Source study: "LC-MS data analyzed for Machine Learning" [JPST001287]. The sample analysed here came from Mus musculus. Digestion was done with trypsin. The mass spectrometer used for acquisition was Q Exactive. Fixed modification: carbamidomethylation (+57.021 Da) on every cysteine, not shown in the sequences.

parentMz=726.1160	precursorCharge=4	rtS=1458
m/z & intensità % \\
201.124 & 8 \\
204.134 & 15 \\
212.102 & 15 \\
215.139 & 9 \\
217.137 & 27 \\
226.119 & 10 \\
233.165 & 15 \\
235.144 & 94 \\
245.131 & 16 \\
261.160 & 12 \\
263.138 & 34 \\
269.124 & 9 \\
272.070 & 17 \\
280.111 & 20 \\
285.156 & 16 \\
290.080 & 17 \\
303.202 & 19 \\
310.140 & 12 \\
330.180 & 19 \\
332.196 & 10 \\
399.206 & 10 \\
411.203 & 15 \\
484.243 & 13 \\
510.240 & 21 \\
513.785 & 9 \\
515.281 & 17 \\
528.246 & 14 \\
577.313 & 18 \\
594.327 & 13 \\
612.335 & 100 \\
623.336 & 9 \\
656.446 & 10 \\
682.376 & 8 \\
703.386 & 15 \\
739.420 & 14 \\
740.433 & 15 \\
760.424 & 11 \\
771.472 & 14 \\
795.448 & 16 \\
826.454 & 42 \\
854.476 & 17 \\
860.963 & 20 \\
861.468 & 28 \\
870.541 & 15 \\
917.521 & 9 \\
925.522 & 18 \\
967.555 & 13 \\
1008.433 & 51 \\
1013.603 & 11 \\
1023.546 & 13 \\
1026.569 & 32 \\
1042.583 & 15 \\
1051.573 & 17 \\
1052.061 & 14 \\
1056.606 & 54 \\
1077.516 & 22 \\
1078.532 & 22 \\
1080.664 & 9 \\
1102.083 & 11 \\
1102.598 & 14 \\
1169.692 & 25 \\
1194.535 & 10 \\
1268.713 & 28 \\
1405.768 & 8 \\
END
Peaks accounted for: 204.134 is y2, 303.202 is y3, 515.281 is y5, 612.335 is y6, 740.433 is y7, 854.476 is y8, 967.555 is y9, 1268.713 is y12, 1405.768 is y13, 703.386 is y13^2, 795.448 is y15^2, 860.963 is y16^2, 917.521 is y17^2, 682.376 is y19^3, 1051.573 is y20^2, 1102.083 is y21^2, 263.138 is b2, 594.327 is y6-H2O, 245.131 is b2-H2O, 235.144 is a2, 269.124 is GPN internal, 310.140 is PPD internal, 861.468 is y16^2+i
Peptide: YVECFTGPNIMALHGMLINKPPDVGK, probability 99%
Mods: only the fixed ones
Chemical formula: C130H205N33O36S3
Monoisotopic mass: 2900.4387 Da
Precursor mass error: -1.3 ppm
Matched intensity: 43%
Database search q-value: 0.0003
Protein match: Phytanoyl-CoA dioxygenase, peroxisomal (Phyh, O35386)
Residues: 142-167
Taxon: Mus musculus
Precursor neutral mass: 2900.435 Da
Residues whose order the peaks leave open: Y1-V2, E3-F5, P8-N9, A12-L13, G15-L17, P22-D23, G25-K26